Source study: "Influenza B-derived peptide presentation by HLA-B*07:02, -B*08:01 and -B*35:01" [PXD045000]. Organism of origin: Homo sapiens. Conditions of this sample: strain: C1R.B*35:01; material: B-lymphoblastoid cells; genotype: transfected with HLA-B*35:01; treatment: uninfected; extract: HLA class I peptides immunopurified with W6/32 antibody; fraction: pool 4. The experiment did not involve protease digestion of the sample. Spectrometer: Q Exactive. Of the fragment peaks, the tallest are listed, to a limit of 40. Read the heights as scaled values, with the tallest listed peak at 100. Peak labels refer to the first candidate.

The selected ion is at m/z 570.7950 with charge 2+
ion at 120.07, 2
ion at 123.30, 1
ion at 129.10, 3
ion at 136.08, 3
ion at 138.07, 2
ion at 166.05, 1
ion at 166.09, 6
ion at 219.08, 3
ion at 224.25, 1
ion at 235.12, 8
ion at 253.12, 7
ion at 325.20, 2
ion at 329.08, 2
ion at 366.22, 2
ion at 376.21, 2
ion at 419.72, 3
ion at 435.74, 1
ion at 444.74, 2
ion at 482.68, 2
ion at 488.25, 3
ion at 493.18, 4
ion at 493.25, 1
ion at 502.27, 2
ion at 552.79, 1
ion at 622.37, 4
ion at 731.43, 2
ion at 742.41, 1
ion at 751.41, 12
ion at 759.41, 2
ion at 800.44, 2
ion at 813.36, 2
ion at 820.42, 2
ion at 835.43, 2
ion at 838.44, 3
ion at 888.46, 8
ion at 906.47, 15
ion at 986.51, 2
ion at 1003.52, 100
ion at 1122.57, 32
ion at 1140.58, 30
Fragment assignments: 166.09: y(1) +F | 253.12: y(2) +S | 835.43: y(7) | 906.47: y(8) +A | 1003.52: y(9) +P | 502.27: y(9)++ | 235.12: b(2) +HP | 888.46: b(8) | 444.74: b(8)++ | 488.25: b(9)++ +S | 742.41: b(7)-NH3 | 435.74: b(8)-H2O++ | 1140.58: prec | 325.20: PAR internal | 622.37: PARPTV internal
Candidate sequences: {"HPARPTVESF": "firm"}
Mods: none
Theoretical neutral mass: 1139.5724 Da
Mass error: +2.7 ppm
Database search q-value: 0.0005
Organism: Homo sapiens
Observed mass: 1139.575 Da
Residues whose order the peaks leave open: R4-E8